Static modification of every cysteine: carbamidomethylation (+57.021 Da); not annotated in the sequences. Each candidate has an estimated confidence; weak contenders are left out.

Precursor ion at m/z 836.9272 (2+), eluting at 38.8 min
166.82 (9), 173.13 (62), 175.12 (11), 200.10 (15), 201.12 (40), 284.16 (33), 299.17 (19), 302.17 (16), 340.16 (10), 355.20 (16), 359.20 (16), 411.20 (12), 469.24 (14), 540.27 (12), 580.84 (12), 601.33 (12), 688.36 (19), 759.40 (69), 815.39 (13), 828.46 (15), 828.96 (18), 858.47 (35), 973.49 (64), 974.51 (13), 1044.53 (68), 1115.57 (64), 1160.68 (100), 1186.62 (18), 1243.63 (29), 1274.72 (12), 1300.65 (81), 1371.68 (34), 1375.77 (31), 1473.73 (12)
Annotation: y1 +R (175.12), y3 +SP (359.20), y5 +LE (601.33), y6 +S (688.36), y7 +A (759.40), y8 +V (858.47), y9 +D (973.49), y10 +A (1044.53), y11 +A (1115.57), y13 +GA (1243.63), y14 +G (1300.65), y15 +A (1371.68), b2 +SI (201.12), b3 +T (302.17), b10 (815.39), b3-H2O (284.16), b4-H2O (355.20), b6-H2O (469.24), b7-H2O (540.27), a2 (173.13), internal GAA (200.10)
Candidate sequences:
1. SITAGGAAADVASLESPR: 99%
Calculated monoisotopic mass: 1671.8428 Da
Precursor mass error: -1.8 ppm
Intensity explained: 72%
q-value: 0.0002
Species: Caulobacter vibrioides
Observed mass: 1671.840 Da
Cleavage: one end was not made by the enzyme

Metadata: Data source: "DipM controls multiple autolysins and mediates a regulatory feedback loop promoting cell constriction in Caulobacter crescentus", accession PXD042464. Species of origin: Caulobacter vibrioides. Experimental condition: strain: NA1000 derivative; material: cells; extract: anti-FLAG co-immunoprecipitation after formaldehyde crosslinking. Proteins were cut into peptides with trypsin. Instrument = Q Exactive Plus; fragmentation = HCD.